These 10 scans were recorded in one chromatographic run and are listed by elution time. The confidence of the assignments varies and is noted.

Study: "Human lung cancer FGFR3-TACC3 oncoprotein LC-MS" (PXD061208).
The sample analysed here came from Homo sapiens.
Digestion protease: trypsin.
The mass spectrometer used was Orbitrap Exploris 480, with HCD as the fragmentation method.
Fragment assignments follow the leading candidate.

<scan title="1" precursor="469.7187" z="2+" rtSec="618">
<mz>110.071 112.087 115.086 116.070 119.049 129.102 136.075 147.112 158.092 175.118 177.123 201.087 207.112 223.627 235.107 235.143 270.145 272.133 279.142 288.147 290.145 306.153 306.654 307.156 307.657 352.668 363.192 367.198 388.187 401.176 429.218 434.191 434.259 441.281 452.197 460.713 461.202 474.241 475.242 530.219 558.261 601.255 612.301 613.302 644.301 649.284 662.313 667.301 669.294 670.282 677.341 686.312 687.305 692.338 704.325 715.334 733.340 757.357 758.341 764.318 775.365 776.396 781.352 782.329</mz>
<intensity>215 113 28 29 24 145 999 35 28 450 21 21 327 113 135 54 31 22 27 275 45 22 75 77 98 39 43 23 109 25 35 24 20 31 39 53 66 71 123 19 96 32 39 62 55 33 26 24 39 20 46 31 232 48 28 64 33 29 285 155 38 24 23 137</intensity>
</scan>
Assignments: 136.075 Y immonium, 175.118 y1, 207.112 a2, 758.341 y6-NH3, 288.147 y4++, 687.305 y5-NH3, 764.318 b6, 235.107 b2, 112.087 R-NH3 immonium, 388.187 y6++, 558.261 y4-NH3, 461.202 precursor-NH3++, 460.713 precursor-H2O++, 290.145 y2, 352.668 y5++, 775.365 y6, 429.218 y3-NH3, 686.312 y5-H2O, 757.357 y6-H2O, 704.325 y5, 158.092 y1-NH3, 279.142 y4-H2O++, 401.176 int(ERD), 272.133 y2-H2O, 201.087 int(AE), 530.219 int(EERD)
ID: YAEERDR
Estimated probability: 75%
Measured neutral mass: 937.423 Da

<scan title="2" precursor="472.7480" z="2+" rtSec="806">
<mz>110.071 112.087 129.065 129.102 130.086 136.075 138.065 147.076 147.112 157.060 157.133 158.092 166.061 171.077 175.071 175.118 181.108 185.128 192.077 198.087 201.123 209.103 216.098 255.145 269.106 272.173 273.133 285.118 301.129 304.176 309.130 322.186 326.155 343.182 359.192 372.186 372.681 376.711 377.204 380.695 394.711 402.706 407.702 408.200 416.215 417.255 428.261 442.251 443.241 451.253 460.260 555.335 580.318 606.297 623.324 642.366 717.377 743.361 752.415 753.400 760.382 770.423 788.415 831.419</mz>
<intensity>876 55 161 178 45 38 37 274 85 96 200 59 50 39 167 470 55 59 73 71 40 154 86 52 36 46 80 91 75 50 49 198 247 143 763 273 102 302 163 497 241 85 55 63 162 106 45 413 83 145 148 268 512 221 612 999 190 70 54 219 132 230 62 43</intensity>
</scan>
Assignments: none made
ID: unassigned
Measured neutral mass: 943.481 Da

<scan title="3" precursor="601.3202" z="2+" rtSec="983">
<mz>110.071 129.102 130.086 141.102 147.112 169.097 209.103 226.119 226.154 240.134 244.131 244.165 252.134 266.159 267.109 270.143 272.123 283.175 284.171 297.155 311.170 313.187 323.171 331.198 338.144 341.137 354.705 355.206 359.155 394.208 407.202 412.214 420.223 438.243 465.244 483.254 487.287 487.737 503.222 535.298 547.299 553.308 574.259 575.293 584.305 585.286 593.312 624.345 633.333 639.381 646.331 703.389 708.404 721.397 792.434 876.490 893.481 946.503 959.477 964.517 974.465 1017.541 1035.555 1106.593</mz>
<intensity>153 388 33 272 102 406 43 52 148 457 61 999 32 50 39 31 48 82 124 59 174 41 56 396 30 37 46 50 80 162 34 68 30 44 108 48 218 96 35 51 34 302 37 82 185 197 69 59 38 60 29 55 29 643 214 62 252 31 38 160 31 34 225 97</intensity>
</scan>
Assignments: none made
ID: no peptide assigned
Measured neutral mass: 1200.626 Da

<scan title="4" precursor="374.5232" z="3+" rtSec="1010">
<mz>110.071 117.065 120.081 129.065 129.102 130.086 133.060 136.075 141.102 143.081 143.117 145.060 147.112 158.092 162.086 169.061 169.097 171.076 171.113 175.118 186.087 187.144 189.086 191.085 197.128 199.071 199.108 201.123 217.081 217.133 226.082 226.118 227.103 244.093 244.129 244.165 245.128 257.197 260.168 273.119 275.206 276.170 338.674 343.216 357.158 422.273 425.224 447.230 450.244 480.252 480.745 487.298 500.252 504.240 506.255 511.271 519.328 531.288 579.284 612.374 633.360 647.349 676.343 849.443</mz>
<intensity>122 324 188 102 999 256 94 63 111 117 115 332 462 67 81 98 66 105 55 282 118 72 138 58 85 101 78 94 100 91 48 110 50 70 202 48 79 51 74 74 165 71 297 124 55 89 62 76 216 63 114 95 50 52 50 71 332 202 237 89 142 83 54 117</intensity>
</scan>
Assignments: none made
ID: no peptide assigned
Measured neutral mass: 1120.548 Da

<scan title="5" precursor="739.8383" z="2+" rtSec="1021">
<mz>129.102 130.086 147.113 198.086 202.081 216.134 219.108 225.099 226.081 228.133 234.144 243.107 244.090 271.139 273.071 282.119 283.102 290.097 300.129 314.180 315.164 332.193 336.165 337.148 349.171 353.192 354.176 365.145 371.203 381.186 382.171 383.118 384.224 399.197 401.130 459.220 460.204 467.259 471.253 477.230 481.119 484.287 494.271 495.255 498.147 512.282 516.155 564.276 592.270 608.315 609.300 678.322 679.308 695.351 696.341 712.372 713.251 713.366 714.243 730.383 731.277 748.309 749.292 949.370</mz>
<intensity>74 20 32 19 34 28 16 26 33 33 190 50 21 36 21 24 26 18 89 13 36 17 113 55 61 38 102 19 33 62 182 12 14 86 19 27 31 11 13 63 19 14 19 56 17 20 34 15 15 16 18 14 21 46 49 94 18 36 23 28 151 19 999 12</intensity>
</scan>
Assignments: none made
ID: no confident match
Measured neutral mass: 1477.662 Da

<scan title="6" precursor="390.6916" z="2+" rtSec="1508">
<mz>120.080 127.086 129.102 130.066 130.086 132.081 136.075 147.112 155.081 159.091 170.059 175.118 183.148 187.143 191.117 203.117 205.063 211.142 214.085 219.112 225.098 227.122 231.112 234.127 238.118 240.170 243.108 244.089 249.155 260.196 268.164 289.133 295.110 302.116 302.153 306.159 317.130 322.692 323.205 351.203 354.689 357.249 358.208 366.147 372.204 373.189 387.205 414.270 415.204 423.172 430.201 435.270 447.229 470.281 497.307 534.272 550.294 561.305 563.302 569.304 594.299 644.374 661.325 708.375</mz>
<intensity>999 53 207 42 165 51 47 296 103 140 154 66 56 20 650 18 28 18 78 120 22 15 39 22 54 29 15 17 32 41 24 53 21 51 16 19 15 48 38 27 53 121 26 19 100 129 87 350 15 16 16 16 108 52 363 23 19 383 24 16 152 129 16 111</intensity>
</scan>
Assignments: none made
ID: not identified
Measured neutral mass: 779.369 Da
Some peaks fit a peptide that may have been co-isolated: AFM[Oxidation]GPLK, charge 2, m/z 390.21; its peaks: 147.112 y1, 219.112 b2, 260.196 y2, 357.249 y3, 366.147 b3, 414.270 y4, 423.172 b4, 561.305 y5, 708.375 y6

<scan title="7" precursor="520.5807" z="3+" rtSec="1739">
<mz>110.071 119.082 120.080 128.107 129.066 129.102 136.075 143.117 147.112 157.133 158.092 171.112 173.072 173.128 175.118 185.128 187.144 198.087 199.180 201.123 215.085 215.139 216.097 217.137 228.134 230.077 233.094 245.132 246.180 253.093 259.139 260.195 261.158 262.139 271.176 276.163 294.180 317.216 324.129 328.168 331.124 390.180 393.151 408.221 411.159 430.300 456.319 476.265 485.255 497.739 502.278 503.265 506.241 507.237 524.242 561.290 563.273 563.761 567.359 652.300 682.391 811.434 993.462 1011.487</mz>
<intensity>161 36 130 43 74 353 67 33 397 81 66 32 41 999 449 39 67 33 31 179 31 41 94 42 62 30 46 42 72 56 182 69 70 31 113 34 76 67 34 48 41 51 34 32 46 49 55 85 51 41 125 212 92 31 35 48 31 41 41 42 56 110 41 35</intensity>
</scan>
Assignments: none made
ID: none found
Measured neutral mass: 1558.720 Da

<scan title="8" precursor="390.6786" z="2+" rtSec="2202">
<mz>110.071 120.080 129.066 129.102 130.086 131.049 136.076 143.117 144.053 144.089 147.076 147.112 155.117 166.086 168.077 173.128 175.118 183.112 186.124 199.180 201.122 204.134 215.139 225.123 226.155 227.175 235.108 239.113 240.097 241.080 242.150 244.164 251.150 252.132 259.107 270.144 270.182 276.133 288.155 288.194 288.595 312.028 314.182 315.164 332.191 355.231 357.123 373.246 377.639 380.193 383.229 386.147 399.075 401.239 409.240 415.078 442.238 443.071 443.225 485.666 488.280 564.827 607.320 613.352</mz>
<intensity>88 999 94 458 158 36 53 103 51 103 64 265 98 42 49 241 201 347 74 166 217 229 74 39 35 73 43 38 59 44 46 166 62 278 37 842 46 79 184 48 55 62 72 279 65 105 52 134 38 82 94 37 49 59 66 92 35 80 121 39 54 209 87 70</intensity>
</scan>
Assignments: none made
ID: unknown
Measured neutral mass: 779.343 Da

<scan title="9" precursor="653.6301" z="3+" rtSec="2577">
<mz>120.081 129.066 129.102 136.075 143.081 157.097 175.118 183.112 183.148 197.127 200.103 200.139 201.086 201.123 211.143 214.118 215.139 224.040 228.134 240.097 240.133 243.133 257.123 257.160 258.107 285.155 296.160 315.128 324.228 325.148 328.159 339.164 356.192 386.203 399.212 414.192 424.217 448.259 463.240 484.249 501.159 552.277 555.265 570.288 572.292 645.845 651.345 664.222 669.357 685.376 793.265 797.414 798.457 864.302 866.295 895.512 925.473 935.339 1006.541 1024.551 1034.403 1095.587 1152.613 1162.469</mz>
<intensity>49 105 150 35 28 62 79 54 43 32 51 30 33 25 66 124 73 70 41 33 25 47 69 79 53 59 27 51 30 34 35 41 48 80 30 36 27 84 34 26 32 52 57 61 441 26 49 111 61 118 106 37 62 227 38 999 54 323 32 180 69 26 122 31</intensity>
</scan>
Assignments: none made
ID: unassigned
Measured neutral mass: 1957.868 Da

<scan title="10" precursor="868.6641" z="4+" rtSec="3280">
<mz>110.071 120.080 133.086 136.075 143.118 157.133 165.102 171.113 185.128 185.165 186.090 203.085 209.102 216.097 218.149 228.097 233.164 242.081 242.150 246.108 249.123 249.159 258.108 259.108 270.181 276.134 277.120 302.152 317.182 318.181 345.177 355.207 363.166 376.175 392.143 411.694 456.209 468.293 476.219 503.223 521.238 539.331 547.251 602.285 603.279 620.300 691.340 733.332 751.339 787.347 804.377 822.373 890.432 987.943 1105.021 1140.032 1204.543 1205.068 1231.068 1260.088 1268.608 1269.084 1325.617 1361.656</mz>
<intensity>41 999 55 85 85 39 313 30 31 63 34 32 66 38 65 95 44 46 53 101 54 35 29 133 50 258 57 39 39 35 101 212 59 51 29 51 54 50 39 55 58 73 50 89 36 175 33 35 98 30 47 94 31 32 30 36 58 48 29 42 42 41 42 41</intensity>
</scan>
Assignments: none made
ID: no peptide assigned
Measured neutral mass: 3470.627 Da